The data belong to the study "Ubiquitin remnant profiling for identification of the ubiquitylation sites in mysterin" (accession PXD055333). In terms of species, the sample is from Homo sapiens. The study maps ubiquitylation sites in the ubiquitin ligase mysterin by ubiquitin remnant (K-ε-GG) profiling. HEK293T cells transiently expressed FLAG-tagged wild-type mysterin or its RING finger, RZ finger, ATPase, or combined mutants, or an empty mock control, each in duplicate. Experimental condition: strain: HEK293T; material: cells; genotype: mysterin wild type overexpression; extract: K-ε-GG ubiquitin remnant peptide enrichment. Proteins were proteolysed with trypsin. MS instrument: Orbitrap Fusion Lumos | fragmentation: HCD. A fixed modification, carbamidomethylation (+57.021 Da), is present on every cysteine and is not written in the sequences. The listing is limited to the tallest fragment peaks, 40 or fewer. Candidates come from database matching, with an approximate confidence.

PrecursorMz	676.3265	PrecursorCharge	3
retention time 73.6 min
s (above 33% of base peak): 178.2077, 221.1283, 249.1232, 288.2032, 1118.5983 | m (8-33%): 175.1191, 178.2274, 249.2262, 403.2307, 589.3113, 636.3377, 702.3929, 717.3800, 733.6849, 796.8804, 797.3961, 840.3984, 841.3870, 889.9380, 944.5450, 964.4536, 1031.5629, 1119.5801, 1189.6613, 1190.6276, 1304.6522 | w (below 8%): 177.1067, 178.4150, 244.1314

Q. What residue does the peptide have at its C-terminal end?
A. Arginine (R)

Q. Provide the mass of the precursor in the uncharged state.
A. Multiplying (m/z − 1.00728) by 3 gives a neutral mass of 2025.958 Da.

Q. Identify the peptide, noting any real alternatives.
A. TFVSGACDASSK(+114.04)LWDIR
P(correct): 99%

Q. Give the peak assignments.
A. 175.1191 y1, 221.1283 a2, 244.1314 internal VSG, 249.1232 b2, 288.2032 y2, 403.2307 y3, 589.3113 y4, 702.3929 y5, 796.8804 y13++, 840.3984 y14++, 889.9380 y15++, 944.5450 y6, 1031.5629 y7, 1118.5983 y8, 1304.6522 y10

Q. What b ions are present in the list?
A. b2.